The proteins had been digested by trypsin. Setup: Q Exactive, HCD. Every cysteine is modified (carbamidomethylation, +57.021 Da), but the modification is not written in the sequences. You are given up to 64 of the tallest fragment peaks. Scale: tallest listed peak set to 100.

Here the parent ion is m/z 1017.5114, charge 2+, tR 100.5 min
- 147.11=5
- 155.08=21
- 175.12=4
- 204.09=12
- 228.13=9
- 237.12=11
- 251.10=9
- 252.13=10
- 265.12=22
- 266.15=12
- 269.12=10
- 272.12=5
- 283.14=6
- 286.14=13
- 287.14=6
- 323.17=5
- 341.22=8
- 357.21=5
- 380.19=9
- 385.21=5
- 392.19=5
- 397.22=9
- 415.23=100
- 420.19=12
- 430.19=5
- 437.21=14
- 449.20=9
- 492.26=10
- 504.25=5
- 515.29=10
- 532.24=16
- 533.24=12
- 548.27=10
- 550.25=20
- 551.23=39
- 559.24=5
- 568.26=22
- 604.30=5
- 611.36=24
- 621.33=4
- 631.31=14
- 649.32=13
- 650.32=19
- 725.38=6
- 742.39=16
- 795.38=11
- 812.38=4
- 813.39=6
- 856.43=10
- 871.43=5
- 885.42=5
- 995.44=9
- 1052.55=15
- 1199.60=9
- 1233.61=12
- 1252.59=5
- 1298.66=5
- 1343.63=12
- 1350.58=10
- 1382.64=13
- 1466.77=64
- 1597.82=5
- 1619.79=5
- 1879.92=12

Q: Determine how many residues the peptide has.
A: Length: 20 residues.

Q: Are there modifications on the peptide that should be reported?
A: No, none.

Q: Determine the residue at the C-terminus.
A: K, that is, lysine.

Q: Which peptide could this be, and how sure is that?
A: GPPANMPGINTLEMPVPGNK - near certain, 99%

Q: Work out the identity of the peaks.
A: y1 = 147.11 | b2 = 155.08 | internal IN = 228.13 | b3 = 252.13 | internal PPA = 266.15 | internal PGN = 269.12 | internal PAN = 283.14 | b4 = 323.17 | internal PPAN = 380.19 | y4-H2O = 397.22 | y4 = 415.23 | b5-NH3 = 420.19 | b5 = 437.21 | b6-H2O = 550.25 | b6-NH3 = 551.23 | b6 = 568.26 | y6 = 611.36 | y7 = 742.39 | y16^2 = 856.43 | y8 = 871.43 | y11 = 1199.60 | y14 = 1466.77 | y15 = 1597.82 | b16 = 1619.79 | y18 = 1879.92

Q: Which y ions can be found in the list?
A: y1, y4, y6, y7, y8, y11, y14, y15, y16 and y18.

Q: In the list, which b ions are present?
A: b2, b3, b4, b5, b6 and b16.